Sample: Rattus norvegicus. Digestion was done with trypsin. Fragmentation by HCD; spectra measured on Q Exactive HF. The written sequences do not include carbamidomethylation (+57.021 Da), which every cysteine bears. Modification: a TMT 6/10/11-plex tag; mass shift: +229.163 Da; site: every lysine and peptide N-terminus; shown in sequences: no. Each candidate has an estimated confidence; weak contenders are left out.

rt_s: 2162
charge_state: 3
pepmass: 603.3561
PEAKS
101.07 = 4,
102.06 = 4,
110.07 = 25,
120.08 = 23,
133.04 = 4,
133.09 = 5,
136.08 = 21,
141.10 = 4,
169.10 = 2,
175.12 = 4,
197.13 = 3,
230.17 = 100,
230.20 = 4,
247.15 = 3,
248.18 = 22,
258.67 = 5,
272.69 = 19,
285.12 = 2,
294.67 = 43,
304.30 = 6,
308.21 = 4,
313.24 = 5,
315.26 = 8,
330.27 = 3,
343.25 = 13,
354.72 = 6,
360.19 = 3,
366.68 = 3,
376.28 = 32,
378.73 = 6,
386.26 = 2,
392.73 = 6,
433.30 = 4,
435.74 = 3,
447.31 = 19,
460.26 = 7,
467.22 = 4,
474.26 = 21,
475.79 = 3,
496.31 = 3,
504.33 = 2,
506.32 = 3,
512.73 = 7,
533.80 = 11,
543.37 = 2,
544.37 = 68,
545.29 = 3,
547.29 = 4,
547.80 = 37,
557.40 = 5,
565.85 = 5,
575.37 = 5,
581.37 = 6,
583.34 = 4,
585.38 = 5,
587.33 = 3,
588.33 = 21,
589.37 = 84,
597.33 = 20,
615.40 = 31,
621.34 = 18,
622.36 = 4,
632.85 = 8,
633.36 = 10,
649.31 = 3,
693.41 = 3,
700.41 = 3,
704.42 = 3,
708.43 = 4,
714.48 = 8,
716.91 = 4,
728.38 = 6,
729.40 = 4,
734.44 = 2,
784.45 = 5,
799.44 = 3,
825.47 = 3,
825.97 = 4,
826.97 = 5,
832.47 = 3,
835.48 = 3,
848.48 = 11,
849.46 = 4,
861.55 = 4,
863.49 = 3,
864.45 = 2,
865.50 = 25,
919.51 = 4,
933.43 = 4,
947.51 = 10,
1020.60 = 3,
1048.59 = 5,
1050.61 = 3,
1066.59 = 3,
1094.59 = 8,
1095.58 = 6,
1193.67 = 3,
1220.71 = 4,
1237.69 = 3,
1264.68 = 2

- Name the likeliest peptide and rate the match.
  RSDPVYFVAPAK
Probability correct: 99%

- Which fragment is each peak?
  tag ion: 230.17
y3: 544.37
b3^2+: 294.67
b7^2+: 547.80
y1: 376.28
y4: 615.40
immonium F: 120.08
immonium Y: 136.08
b6^2+: 474.26
b3: 588.33
b8^2+: 597.33
y2: 447.31
y3^2+: 272.69
b6: 947.51
b7: 1094.59
y5: 714.48
b9^2+: 632.85
b5^2+: 392.73
b5: 784.45
y9: 1220.71
y4^2+: 308.21
y6: 861.55
int(AP-CO): 141.10
b8: 1193.67
int(PV): 197.13
a7: 1066.59
int(PVY): 360.19
int(FV): 247.15
int(AP): 169.10
b9: 1264.68

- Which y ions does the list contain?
  y1, y2, y3, y4, y5, y6 and y9.

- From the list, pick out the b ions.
  b3, b5, b6, b7, b8 and b9.